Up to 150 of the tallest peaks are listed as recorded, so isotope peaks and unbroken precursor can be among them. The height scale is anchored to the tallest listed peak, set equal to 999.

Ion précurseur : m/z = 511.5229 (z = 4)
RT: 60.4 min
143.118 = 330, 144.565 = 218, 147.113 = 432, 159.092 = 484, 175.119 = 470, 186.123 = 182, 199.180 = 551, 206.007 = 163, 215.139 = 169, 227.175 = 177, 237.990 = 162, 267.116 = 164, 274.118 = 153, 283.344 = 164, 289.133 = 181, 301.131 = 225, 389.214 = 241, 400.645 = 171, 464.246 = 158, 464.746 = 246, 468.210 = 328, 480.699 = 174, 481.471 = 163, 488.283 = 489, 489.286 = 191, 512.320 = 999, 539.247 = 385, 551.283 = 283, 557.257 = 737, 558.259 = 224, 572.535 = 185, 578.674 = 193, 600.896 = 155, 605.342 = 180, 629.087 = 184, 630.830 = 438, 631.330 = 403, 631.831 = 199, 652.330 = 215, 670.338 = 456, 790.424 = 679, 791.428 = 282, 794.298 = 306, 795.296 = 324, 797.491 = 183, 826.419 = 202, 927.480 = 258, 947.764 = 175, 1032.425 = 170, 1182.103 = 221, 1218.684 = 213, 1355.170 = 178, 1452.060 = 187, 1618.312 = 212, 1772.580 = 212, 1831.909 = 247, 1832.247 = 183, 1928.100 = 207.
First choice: TPESAALIGLYHGQVAC(+57.02)KK [very likely]
Precursor mass error: +0.3 ppm; Explained intensity: 33%; Backbone bonds with an ion: 7 of 18; Observed mass: 2042.062 Da
Fragment matches:
m/z 147.113: y1
m/z 605.342: y5
m/z 790.424: y7
m/z 927.480: y8
m/z 464.246: y8 2+
m/z 630.830: y11 2+
m/z 557.257: b6
m/z 670.338: b7
m/z 468.210: b5-H2O
m/z 539.247: b6-H2O
m/z 652.330: b7-H2O
m/z 558.259: b6 13C
m/z 631.330: y11 2+ 13C
m/z 631.831: y11 2+ 13C2
m/z 791.428: y7 13C

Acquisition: The sample analysed here came from Dicentrarchus labrax. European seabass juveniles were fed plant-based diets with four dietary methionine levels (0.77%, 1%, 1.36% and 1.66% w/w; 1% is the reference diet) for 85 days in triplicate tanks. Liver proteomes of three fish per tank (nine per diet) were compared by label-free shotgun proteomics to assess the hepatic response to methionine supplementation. Sample conditions: material: liver; time: 85 days of feeding. Digestion protease: trypsin. These spectra were measured on Q Exactive.